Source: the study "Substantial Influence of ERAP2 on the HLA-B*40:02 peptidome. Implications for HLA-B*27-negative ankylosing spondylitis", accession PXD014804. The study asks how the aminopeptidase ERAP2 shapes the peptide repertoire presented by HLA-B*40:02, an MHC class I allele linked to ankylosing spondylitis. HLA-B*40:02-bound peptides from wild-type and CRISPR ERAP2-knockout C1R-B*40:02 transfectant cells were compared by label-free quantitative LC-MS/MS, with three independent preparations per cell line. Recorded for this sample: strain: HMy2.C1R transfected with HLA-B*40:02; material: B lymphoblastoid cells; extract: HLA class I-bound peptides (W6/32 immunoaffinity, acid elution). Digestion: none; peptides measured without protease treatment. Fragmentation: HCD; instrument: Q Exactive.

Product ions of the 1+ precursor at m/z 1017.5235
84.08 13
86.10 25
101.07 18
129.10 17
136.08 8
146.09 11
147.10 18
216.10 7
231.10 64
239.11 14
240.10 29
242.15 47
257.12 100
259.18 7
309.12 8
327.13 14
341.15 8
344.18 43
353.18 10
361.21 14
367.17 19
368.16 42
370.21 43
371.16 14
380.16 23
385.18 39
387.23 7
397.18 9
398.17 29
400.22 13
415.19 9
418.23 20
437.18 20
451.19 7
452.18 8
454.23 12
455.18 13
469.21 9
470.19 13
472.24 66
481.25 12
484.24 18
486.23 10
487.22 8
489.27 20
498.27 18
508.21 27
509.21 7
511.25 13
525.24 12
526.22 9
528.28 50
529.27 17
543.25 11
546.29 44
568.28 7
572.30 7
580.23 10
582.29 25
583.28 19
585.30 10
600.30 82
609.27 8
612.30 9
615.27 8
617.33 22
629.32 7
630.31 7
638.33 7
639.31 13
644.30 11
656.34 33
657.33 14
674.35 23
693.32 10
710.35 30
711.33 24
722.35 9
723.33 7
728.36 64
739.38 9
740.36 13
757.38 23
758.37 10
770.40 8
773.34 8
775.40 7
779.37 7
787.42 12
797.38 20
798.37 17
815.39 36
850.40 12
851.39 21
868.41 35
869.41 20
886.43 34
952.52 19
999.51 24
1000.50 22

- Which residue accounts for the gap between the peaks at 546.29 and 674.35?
  Gap 128.06: glutamine (Q), residue mass 128.06.

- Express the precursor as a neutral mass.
  1016.516 Da, found by subtracting 1.00728 from the m/z and multiplying the difference by 1.

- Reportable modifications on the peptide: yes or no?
  No, none.

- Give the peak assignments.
  y4 at 418.23; y5 at 546.29; y6 at 674.35; b2 at 231.10; b3 at 344.18; b4 at 472.24; b5 at 600.30; b6 at 728.36; b7 at 815.39; b8 at 886.43; y4-H2O at 400.22; y5-H2O at 528.28; y5-NH3 at 529.27; y6-H2O at 656.34; y6-NH3 at 657.33; y7-NH3 at 770.40; b4-H2O at 454.23; b5-H2O at 582.29; b5-NH3 at 583.28; b6-H2O at 710.35; b6-NH3 at 711.33; b7-H2O at 797.38; b7-NH3 at 798.37; b8-H2O at 868.41; b8-NH3 at 869.41; a5 at 572.30; precursor-H2O at 999.51; precursor-NH3 at 1000.50; internal QS at 216.10; internal IQ at 242.15; internal QQ at 257.12; internal IQQ at 370.21; internal QQQ at 385.18; internal IQQQ at 498.27; Imm-L/I at 86.10; Imm-Q at 101.07

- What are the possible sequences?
  TEIQQQSAL
Reliability: 99%